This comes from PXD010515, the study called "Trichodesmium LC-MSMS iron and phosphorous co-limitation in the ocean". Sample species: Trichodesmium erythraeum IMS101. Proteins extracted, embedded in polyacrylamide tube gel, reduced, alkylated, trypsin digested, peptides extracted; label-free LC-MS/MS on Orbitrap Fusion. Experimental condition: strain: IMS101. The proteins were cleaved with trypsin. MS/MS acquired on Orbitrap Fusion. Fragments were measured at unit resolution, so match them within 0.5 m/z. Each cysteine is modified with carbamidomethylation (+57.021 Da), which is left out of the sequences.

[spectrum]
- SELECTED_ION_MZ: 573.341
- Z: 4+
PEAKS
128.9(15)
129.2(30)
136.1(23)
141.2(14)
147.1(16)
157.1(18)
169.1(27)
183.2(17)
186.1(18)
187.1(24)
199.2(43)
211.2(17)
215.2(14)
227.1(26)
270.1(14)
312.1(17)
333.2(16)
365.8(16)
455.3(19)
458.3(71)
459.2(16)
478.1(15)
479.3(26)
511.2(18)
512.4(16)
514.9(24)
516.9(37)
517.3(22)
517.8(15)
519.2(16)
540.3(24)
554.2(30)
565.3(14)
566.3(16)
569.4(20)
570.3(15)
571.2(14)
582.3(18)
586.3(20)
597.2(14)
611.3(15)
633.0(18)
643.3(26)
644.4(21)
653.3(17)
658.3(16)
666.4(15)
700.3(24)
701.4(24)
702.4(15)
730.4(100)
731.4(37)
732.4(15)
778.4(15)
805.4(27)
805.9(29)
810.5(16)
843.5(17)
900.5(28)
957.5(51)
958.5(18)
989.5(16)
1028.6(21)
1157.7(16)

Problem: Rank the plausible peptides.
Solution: ILPATGKPIIEEAGGISGKPLTK (confident, 99%)

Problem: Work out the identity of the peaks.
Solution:
* 129.2 = y1-H2O
* 147.1 = y1
* 199.2 = a2
* 227.1 = b2
* 365.8 = y7²⁺
* 458.3 = y4
* 459.2 = y4+i
* 514.9 = y11²⁺
* 569.4 = y5-NH3
* 586.3 = y5
* 633.0 = y19³⁺
* 643.3 = y6
* 653.3 = a7
* 658.3 = b13-H2O²⁺
* 700.3 = y14²⁺
* 730.4 = y7
* 731.4 = y7+i
* 778.4 = b8
* 805.9 = y16²⁺
* 843.5 = y8
* 900.5 = y9
* 957.5 = y10
* 958.5 = y10+i
* 1028.6 = y11
* 1157.7 = y12